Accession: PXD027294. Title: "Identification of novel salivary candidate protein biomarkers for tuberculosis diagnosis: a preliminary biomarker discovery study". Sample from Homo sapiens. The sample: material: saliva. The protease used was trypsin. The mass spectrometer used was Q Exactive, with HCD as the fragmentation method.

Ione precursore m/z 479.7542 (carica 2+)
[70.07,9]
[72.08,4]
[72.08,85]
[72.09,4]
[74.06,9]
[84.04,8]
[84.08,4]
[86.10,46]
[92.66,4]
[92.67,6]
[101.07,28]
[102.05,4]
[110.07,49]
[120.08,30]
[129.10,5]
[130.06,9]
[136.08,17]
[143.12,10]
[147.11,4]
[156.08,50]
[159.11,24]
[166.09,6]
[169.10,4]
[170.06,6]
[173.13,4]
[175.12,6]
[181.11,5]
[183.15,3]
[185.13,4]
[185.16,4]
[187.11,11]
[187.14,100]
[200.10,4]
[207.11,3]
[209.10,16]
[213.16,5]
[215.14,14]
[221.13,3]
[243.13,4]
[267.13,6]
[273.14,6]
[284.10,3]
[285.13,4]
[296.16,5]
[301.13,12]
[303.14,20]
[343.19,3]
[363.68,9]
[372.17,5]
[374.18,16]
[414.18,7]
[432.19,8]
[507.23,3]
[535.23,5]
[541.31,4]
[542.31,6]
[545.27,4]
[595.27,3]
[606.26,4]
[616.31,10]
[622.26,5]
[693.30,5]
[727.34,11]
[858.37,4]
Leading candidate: TLQALEFH (prob. 99%)
Mods: none | Chemical formula: C44H67N11O13 | Intensity explained: 55% | Protein match: Galectin-3-binding protein (LGALS3BP, Q08380) | Position in protein: 377-384 | Organism: Homo sapiens | Neutral mass: 957.494 Da | Order taken from the database: T1-L2
Peak annotations:
74.06	a1
84.04	imm(E-H2O)
86.10	imm(L/I)
101.07	imm(Q)
102.05	imm(E)
110.07	imm(H)
120.08	imm(F)
156.08	y1
185.13	AL internal
187.14	a2
200.10	QA internal
215.14	b2
243.13	LE internal
273.14	y4 2+
285.13	y2-H2O
303.14	y2
343.19	b3
363.68	y6-H2O 2+
414.18	y3-H2O
432.19	y3
545.27	y4
616.31	y5
727.34	y6-NH3